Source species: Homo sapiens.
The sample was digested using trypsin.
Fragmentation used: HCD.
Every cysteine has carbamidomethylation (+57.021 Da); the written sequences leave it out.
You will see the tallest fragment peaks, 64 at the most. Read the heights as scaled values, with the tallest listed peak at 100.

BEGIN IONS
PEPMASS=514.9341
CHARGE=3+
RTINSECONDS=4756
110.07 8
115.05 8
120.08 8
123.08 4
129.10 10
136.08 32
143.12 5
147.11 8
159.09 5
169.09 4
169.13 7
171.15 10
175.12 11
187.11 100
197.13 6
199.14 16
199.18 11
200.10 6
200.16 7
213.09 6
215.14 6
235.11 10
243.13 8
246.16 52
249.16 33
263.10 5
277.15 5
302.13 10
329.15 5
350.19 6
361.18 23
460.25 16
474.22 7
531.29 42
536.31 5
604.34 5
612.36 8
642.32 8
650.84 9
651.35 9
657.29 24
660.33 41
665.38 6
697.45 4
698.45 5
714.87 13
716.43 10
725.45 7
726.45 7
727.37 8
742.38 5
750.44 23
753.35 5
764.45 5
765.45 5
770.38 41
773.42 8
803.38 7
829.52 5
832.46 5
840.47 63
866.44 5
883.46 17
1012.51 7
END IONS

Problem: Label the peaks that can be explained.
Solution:
| m/z | ion |
|---|---|
| 115.05 | b1+ |
| 175.12 | y1+ |
| 246.16 | y2+ |
| 329.15 | b5++ |
| 361.18 | y3+ |
| 460.25 | y4+ |
| 531.29 | y5+ |
| 642.32 | y6-H2O+ |
| 650.84 | y11++ |
| 651.35 | y11++ isotope |
| 657.29 | b5+ |
| 660.33 | y6+ |
| 714.87 | y12++ |
| 742.38 | a6+ |
| 753.35 | b6-NH3+ |
| 770.38 | b6+ |
| 773.42 | y7+ |
| 866.44 | b7-NH3+ |
| 883.46 | b7+ |
| 1012.51 | b8+ |

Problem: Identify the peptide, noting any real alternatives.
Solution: (carb)-AQERELLEAVDAR (prob. 99%)